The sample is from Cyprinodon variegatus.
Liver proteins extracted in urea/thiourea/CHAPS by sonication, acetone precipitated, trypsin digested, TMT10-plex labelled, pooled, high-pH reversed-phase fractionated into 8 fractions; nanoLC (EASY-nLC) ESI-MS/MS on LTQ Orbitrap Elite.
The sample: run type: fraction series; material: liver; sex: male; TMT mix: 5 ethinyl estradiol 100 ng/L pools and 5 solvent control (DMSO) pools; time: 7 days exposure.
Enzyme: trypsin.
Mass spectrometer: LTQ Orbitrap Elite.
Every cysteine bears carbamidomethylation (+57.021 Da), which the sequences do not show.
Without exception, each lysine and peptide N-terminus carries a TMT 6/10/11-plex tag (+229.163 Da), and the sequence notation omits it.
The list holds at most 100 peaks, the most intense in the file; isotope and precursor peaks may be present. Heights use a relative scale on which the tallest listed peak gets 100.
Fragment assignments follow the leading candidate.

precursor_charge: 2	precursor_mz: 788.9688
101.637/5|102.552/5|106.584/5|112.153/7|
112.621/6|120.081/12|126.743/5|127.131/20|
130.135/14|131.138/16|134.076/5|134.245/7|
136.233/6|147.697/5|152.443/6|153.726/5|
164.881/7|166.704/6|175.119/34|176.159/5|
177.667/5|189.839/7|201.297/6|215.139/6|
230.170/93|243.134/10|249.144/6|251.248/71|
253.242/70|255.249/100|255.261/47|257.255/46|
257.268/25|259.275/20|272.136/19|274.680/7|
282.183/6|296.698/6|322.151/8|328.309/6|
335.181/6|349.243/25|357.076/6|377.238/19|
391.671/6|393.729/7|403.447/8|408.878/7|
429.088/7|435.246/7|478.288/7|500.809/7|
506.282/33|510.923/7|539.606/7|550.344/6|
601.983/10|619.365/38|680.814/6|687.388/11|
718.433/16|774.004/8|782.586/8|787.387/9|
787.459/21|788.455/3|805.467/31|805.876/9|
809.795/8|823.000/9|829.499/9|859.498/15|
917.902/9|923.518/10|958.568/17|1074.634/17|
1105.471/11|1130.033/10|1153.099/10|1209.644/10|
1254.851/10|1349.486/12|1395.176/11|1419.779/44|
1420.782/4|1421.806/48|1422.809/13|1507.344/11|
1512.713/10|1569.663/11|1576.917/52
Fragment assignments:
  230.17 tag ion
  1576.92 precursor+
  619.37 b3+
  175.12 y1+
  506.28 b2+
  805.47 b5+
  349.24 a1+
  127.13 tag reporter
  272.14 y2-NH3+
  377.24 b1+
  958.57 y9+
  1074.63 b8+
  718.43 b4+
  131.14 tag reporter
  859.50 y8+
  130.14 tag reporter
  120.08 imm. F
  478.29 a2+
Proposed sequence: FEIVSLVGTLNR (0.99)
Mods: only the fixed ones
Molecular formula: C69[13C]4H122N17[15N]O20
Theoretical neutral mass: 1575.9187 Da
Explained intensity: 33%
Backbone bonds with an ion: 7 of 11
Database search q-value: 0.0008